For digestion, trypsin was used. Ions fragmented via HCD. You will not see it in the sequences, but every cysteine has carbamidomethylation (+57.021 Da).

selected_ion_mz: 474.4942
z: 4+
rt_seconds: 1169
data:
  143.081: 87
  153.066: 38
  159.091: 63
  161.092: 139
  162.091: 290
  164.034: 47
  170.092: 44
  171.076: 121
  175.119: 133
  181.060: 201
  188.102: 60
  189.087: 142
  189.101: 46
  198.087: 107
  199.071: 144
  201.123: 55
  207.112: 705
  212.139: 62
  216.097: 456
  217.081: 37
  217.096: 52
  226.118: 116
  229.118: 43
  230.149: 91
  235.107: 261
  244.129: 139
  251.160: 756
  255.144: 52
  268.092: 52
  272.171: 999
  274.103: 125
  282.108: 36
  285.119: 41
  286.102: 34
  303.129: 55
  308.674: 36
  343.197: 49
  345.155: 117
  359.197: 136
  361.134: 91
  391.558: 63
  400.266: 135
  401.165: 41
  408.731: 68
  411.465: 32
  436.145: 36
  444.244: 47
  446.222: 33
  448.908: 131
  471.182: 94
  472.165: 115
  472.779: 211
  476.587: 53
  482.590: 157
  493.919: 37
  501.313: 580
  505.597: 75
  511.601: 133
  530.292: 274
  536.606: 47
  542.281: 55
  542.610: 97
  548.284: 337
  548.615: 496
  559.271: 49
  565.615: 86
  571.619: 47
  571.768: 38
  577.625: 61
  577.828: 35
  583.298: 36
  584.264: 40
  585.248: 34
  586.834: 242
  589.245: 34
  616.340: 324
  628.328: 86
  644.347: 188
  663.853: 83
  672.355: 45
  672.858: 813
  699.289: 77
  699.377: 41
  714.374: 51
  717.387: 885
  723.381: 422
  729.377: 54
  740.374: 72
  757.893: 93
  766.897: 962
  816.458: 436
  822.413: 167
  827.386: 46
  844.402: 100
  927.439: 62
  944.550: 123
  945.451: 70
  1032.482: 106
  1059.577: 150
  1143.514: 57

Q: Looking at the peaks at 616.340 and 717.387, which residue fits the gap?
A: Measured gap 101.047 versus residue mass 101.048: a match to threonine (T).

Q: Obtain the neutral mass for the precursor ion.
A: (m/z − 1.00728) × 4 = 1893.948 Da.

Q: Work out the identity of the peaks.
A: 175.12 = y1 | 272.17 = y2 | 400.27 = y3 | 501.31 = y4 | 251.16 = y4^2+ | 616.34 = y5 | 308.67 = y5^2+ | 717.39 = y6 | 359.20 = y6^2+ | 816.46 = y7 | 408.73 = y7^2+ | 944.55 = y8 | 472.78 = y8^2+ | 1059.58 = y9 | 530.29 = y9^2+ | 586.83 = y10^2+ | 391.56 = y10^3+ | 644.35 = y11^2+ | 672.86 = y12^2+ | 448.91 = y12^3+ | 723.38 = y13^2+ | 482.59 = y13^3+ | 766.90 = y14^2+ | 511.60 = y14^3+ | 583.30 = y16^3+ | 235.11 = b2 | 255.14 = y2-17 | 699.38 = y6-18 | 577.83 = y10-18^2+ | 663.85 = y12-18^2+ | 714.37 = y13-18^2+ | 757.89 = y14-18^2+ | 822.41 = y15-17^2+ | 217.10 = b2-18 | 345.16 = b3-18 | 207.11 = a2 | 161.09 = int. ST-28 | 171.08 = int. ST-18 | 188.10 = int. SQ-28 | 189.09 = int. ST | 198.09 = int. SQ-18 | 199.07 = int. TD-18 | 201.12 = int. VT | 212.14 = int. TK-18 | 216.10 = int. SQ | 217.08 = int. TD | 229.12 = int. DI | 230.15 = int. TK | 244.13 = int. DK | 274.10 = int. TGD | 285.12 = int. SQS-18 | 303.13 = int. SQS | 343.20 = int. DKV | 361.13 = int. STGD | 401.17 = int. GDID | 444.24 = int. DKVT | 446.22 = int. TDTK

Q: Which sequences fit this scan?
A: {"FSQSTGDIDKVTDTKPR": "99%"}

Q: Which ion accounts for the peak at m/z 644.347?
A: The peak at m/z 644.347 is assigned to y11^2+, which represents the last 11 residues (DIDKVTDTKPR), charge 2+.

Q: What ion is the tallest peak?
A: The peak at m/z 272.171 comes from y2, that is, the last 2 residues (PR), charge 1+.

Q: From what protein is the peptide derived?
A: Transcription initiation factor TFIID subunit 1 (TAF1, P21675), residues 342 to 358.

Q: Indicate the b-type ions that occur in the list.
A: b2.